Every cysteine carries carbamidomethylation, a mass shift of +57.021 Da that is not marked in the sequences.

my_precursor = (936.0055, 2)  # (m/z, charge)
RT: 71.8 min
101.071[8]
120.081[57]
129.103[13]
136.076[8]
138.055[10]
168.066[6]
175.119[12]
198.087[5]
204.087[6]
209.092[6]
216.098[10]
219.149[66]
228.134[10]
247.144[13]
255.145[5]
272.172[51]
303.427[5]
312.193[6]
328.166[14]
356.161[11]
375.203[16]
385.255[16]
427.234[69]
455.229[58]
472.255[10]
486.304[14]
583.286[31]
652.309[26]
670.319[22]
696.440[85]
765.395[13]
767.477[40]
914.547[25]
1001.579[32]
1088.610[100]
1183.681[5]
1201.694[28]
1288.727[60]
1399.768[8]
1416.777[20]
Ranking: {"[Gln->pyro-Glu]-QPFVQSLSSFAPITLPR": "99%"}
Molecular formula: C88H135N21O24 | Precursor error: -1.3 ppm | Intensity explained: 95% | Bonds covered: 14 of 16 | Order taken from the database: Q1-P2, P12-I13
Ions assigned: y1 175.119 | y2 272.172 | y3 385.255 | y4 486.304 | y6 696.440 | y7 767.477 | y8 914.547 | y9 1001.579 | y10 1088.610 | y11 1201.694 | y12 1288.727 | y13 1416.777 | b2 209.092 | b3 356.161 | b4 455.229 | b5 583.286 | b6 670.319 | y2-17 255.145 | y11-18 1183.681 | y13-17 1399.768 | b6-18 652.309 | b7-18 765.395 | a3 328.166 | a4 427.234 | int(QS-18) 198.087 | int(QS) 216.098 | int(FV-28) 219.149 | int(VQ) 228.134 | int(FV) 247.144 | int(PIT) 312.193 | int(FVQ) 375.203 | int(PFVQ) 472.255 | immonium Q 101.071 | immonium F 120.081

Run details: Protein digestion was performed with trypsin. Data were collected on Q Exactive HF-X.